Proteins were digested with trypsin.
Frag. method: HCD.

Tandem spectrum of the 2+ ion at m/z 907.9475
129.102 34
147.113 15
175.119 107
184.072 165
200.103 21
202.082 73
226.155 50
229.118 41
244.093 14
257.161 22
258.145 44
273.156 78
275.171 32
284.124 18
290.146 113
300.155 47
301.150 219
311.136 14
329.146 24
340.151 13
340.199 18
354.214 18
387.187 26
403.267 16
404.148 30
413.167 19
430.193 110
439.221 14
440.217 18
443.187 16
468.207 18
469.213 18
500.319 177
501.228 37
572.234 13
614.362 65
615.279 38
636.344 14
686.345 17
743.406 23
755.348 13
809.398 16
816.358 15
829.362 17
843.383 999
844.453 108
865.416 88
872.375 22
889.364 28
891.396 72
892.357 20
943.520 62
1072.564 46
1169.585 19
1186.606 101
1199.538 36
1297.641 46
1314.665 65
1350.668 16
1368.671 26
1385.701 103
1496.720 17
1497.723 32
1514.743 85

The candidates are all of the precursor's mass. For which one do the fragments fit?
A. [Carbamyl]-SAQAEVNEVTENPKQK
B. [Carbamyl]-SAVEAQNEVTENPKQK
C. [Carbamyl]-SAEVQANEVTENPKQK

Candidate B, [Carbamyl]-SAVEAQNEVTENPKQK. In terms of matched b and y ions, the counts are 12 for A, 18 for B and 14 for C.

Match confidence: high, 99%
Peak identities:
301.150	b3
500.319	y4
184.072	b2-H2O
430.193	b4
844.453	y7
1385.701	y12
1186.606	y10
1514.743	y13
273.156	a3
202.082	b2
1314.665	y11
614.362	y5
943.520	y8
226.155	int PK
300.155	int AVE
1297.641	y11-NH3
1072.564	y9
258.145	y2-NH3
229.118	int VE
501.228	b5
129.102	y1-H2O
275.171	y2
1497.723	y13-NH3
1368.671	y12-NH3
329.146	int EAQ
743.406	y6
872.375	b8
257.161	y2-H2O
200.103	int AQ
1169.585	y10-NH3
354.214	int PKQ
340.199	int NPK
1496.720	y13-H2O
443.187	int EAQN
403.267	y3
147.113	y1
244.093	int NE
311.136	int EAQ-H2O